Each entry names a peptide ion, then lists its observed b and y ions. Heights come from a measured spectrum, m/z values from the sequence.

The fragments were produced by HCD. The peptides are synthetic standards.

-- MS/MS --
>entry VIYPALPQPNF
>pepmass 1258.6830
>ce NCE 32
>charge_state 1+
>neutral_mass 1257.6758
377.182[10000] [y3]
602.293[2000] [y5]
280.129[1000] [y2]
544.313[1000] [b5]
213.160[800] [b2]
657.397[700] [b6]
715.377[500] [y6]
473.276[400] [b4]
883.467[400] [y8]
376.223[300] [b3]

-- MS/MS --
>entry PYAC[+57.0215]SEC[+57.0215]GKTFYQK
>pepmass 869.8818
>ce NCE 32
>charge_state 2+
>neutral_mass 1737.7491
261.123[10000] [b2]
739.824[9199] [y12^2+]
332.160[7798] [b3]
1247.573[5098] [y10]
821.355[5000] [y13^2+]
1031.498[4500] [y8]
438.235[4199] [y3]
1478.640[4199] [y12]
492.191[4099] [b4]
686.351[3701] [y5]
1407.603[3601] [y11]
275.171[3501] [y2]
704.305[2900] [y11^2+]
1160.541[2800] [y9]
871.467[2600] [y7]
585.303[2200] [y4]
147.113[1100] [y1]
868.296[700] [b7]

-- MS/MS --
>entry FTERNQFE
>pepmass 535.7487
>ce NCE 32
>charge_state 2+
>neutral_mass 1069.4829
776.369[10000] [b6]
923.437[7798] [b7]
822.374[6201] [y6]
148.060[3501] [y1]
295.129[2800] [y2]
648.310[2800] [b5]
249.123[2100] [b2]
388.688[1400] [b6^2+]
693.331[1300] [y5]

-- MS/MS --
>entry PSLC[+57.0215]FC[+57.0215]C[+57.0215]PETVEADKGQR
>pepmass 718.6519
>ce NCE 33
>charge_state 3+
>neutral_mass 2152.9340
488.294[10000] [y4]
803.401[9399] [y7]
1229.612[8198] [y11]
674.358[5801] [y6]
1003.517[5698] [y9]
902.469[4800] [y8]
185.092[4099] [b2]
458.207[3201] [b4]
615.310[3201] [y11^2+]
360.199[3101] [y3]
603.321[3000] [y5]
175.119[2300] [y1]
925.336[2200] [b7]
605.275[2000] [b5]
298.176[1801] [b3]
695.325[1700] [y12^2+]
765.306[1600] [b6]
1389.643[1600] [y12]
775.340[1300] [y13^2+]
928.890[1300] [y15^2+]
1132.559[1300] [y10]
848.875[900] [y14^2+]
502.262[800] [y9^2+]
1549.673[800] [y13]
402.204[700] [y7^2+]
985.432[700] [y16^2+]
337.683[600] [y6^2+]
451.738[600] [y8^2+]
244.651[500] [y4^2+]
303.178[500] [y2]
1028.948[400] [y17^2+]
1151.432[400] [b9]
566.783[300] [y10^2+]
1252.479[200] [b10]

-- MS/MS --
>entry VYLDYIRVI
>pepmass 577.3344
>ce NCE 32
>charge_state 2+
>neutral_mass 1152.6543
891.530[10000] [y7]
778.446[6802] [y6]
663.419[4199] [y5]
263.139[3301] [b2]
1054.593[2200] [y8]
500.355[1100] [y4]
387.271[700] [y3]
923.499[200] [b7]
132.102[100] [y1]
231.170[100] [y2]
376.223[100] [b3]
491.250[100] [b4]

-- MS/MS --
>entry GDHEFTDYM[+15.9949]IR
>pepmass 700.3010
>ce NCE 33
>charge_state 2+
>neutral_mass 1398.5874
310.115[10000] [b3]
439.157[6802] [b4]
961.445[5601] [y7]
1090.487[3201] [y8]
814.376[3101] [y6]
614.277[3000] [y9^2+]
598.302[2500] [y4]
175.119[2100] [y1]
586.226[1899] [b5]
713.329[1300] [y5]
802.300[800] [b7]
288.203[600] [y2]
687.273[500] [b6]
435.238[400] [y3]
671.790[400] [y10^2+]
965.364[200] [b8]
1112.399[200] [b9]

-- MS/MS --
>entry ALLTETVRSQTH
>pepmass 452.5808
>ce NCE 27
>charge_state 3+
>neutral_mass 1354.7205
586.307[10000] [y10^2+]
529.765[5801] [y9^2+]
185.128[1801] [b2]
156.077[1500] [y1]
479.241[1200] [y8^2+]
957.475[600] [y8]
828.432[500] [y7]
257.124[400] [y2]
414.720[400] [y7^2+]
642.849[400] [y11^2+]
1058.522[300] [y9]
298.213[200] [b3]
628.316[200] [y5]
727.385[200] [y6]
472.215[100] [y4]

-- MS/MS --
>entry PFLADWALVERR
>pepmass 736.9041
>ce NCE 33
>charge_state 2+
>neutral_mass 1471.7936
465.269[10000] [y7^2+]
245.128[5498] [b2]
175.119[3999] [y1]
331.220[3501] [y2]
544.277[3501] [b5]
358.213[2500] [b3]
929.532[2500] [y7]
614.844[1500] [y10^2+]
429.250[1000] [b4]
688.378[1000] [y11^2+]
743.452[1000] [y6]
1115.596[1000] [y9]
1298.689[1000] [b11]
522.783[500] [y8^2+]
558.301[500] [y9^2+]
801.393[500] [b7]
1044.558[500] [y8]

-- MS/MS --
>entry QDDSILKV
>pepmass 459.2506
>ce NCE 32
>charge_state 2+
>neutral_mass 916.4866
246.181[10000] [y2]
359.265[4399] [y3]
118.086[1899] [y1]
400.711[1700] [b7^2+]
559.381[1600] [y5]
674.408[1500] [y6]
472.349[1300] [y4]
789.435[1300] [y7]
446.152[800] [b4]
244.093[700] [b2]
359.120[400] [b3]
559.236[300] [b5]
800.415[200] [b7]
672.320[100] [b6]

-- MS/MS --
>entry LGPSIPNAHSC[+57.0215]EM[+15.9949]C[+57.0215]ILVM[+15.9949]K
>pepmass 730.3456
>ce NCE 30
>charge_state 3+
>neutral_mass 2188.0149
861.378[10000] [y14^2+]
294.148[3401] [y2]
393.217[1801] [y3]
506.301[1300] [y4]
961.436[1200] [y16^2+]
917.920[1100] [y15^2+]
147.113[900] [y1]
355.198[800] [b4]
171.113[700] [b2]
1038.473[700] [y18^2+]
1302.556[600] [y10]
755.830[500] [y12^2+]
1009.962[500] [y17^2+]
468.282[400] [b5]
720.311[400] [y11^2+]
1215.524[400] [y9]
812.851[300] [y13^2+]
926.451[300] [y7]
651.782[200] [y10^2+]
779.415[200] [y6]
1439.615[200] [y11]
268.166[100] [b3]

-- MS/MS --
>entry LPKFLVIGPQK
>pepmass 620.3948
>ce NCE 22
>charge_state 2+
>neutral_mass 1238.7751
515.326[10000] [y9^2+]
563.853[8398] [y10^2+]
901.551[3000] [y8]
429.246[2800] [y4]
641.398[1801] [y6]
811.544[1801] [b7]
754.482[1700] [y7]
1029.646[1700] [y9]
339.239[1500] [b3]
542.330[1500] [y5]
211.144[1300] [b2]
486.307[1300] [b4]
698.460[1200] [b6]
599.392[1100] [b5]
372.224[800] [y3]
147.113[600] [y1]
868.565[600] [b8]
547.342[200] [b10^2+]
1126.698[200] [y10]

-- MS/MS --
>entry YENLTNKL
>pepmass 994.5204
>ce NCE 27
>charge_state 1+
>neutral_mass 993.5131
407.156[10000] [b3]
475.287[7598] [y4]
621.288[6001] [b5]
374.240[5601] [y3]
702.414[5498] [y6]
520.240[4700] [b4]
735.331[4299] [b6]
863.426[4299] [b7]
588.372[3101] [y5]
293.113[3000] [b2]
260.197[2200] [y2]

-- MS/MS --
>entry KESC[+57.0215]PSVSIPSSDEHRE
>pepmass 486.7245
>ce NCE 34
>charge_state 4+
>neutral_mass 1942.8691
478.707[10000] [y8^2+]
505.208[2200] [b4]
859.354[2000] [y7]
956.407[1801] [y8]
148.060[1300] [y1]
772.322[1300] [y6]
430.181[1100] [y7^2+]
441.220[1100] [y3]
570.263[900] [y4]
319.474[800] [y8^3+]
689.292[800] [b6]
386.665[500] [y6^2+]
685.290[500] [y5]
258.145[400] [b2]
304.162[400] [y2]
345.150[400] [b6^2+]
875.393[400] [b8]
535.249[300] [y9^2+]
788.361[300] [b7]
438.200[200] [b8^2+]
285.635[100] [y4^2+]
343.149[100] [y5^2+]
578.765[100] [y10^2+]

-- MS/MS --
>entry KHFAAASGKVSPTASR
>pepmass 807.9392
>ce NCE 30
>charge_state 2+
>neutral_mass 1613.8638
743.892[10000] [y15^2+]
1349.717[3799] [y14]
675.362[3101] [y14^2+]
1202.649[3101] [y13]
989.537[2900] [y10]
1060.575[2600] [y11]
266.161[2300] [b2]
1131.612[2300] [y12]
902.505[1600] [y9]
413.230[1500] [b3]
626.341[1500] [b6]
555.304[1400] [b5]
618.321[1400] [y6]
717.389[1200] [y7]
484.267[1100] [b4]
713.373[1000] [b7]
531.289[900] [y5]
997.558[600] [b10]
845.484[500] [y8]
898.489[500] [b9]
175.119[400] [y1]
770.394[400] [b8]
601.828[300] [y13^2+]
1084.590[300] [b11]
262.151[200] [y2]
566.309[200] [y12^2+]
530.791[100] [y11^2+]